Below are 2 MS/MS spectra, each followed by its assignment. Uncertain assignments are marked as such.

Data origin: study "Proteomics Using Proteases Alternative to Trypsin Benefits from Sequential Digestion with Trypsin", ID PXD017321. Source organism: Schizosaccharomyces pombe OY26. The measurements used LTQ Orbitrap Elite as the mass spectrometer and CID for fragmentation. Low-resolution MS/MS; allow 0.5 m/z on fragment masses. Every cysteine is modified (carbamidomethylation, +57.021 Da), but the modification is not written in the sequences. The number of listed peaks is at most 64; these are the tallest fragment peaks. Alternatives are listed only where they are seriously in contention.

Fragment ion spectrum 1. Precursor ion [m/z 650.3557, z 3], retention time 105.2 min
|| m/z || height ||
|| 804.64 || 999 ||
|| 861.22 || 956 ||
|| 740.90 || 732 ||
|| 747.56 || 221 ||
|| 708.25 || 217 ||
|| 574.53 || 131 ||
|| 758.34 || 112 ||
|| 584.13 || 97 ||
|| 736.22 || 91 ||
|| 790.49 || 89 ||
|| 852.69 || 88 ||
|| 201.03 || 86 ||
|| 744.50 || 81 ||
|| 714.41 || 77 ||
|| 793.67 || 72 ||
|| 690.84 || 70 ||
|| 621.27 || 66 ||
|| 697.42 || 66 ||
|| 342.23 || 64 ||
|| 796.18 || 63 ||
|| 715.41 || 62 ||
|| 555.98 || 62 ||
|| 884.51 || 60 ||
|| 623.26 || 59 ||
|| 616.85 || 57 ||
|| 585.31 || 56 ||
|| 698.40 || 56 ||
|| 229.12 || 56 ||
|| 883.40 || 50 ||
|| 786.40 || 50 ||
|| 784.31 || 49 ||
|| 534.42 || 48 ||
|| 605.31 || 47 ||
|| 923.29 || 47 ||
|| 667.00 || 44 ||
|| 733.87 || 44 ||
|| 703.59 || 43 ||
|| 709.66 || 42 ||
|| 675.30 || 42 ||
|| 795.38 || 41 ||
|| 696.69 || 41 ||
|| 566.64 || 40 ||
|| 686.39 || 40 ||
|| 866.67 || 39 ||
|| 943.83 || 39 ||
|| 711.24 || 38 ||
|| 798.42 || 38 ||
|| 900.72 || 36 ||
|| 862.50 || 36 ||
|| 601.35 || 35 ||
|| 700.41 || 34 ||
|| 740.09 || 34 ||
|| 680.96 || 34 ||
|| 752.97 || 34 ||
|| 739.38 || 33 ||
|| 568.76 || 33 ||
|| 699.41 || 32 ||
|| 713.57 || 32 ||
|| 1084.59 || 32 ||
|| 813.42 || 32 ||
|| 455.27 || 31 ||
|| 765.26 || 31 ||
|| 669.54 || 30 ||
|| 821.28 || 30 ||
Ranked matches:
  DLINNLGVIAKSGTKQFM (99%)
Elemental formula: C86H145N23O26S
Explained intensity: 44%
Protein match: Heat shock protein 90 homolog (swo1, P41887)
Termini: one end was not made by the enzyme
Fragment matches: {"y6": 711.24, "y7": 798.42, "y10++": 555.98, "y11++": 605.31, "y14++": 747.56, "y15++": 804.64, "y16++": 861.22, "y16+++": 574.53, "b2": 229.12, "b3": 342.23, "b17++": 900.72, "a2": 201.03}

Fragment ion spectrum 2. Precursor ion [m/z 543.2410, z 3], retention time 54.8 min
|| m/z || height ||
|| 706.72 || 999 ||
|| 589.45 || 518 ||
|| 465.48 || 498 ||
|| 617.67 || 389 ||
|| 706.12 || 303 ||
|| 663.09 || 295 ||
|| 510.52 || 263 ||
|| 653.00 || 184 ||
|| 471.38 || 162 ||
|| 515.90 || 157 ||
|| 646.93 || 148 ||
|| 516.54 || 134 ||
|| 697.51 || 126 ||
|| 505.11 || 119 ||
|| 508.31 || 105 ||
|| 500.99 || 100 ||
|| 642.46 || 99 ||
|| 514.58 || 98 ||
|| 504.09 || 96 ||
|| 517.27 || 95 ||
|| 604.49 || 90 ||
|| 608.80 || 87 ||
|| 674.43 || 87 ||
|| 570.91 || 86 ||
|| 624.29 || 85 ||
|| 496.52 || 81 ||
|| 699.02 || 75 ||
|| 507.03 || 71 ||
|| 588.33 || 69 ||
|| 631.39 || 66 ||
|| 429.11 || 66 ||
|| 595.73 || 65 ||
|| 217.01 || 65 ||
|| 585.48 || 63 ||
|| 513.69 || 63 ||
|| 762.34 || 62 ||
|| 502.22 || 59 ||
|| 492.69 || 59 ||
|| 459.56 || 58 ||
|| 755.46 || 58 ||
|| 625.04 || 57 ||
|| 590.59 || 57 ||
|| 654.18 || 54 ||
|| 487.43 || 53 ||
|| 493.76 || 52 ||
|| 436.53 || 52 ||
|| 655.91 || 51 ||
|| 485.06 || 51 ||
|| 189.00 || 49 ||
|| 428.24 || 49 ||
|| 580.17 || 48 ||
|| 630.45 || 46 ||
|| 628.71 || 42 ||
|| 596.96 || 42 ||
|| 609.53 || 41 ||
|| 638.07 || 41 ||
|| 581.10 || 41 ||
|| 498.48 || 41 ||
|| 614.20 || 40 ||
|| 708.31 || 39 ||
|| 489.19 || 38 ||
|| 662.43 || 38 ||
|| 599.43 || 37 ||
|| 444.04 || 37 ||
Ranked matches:
  DTSM[Oxidation]SAYMSSRKTF (80%)
  DTSMSAYM[Oxidation]SSRKTF (20%)
Protein match: Heat shock protein 90 homolog (swo1, P41887)
Fragment matches (first sequence): {"y8++": 510.52, "y10++": 589.45, "y11++": 663.09, "y12++": 706.72, "y12+++": 471.38, "y13+++": 505.11, "b2": 217.01, "b11++": 617.67, "y12-H2O++": 697.51}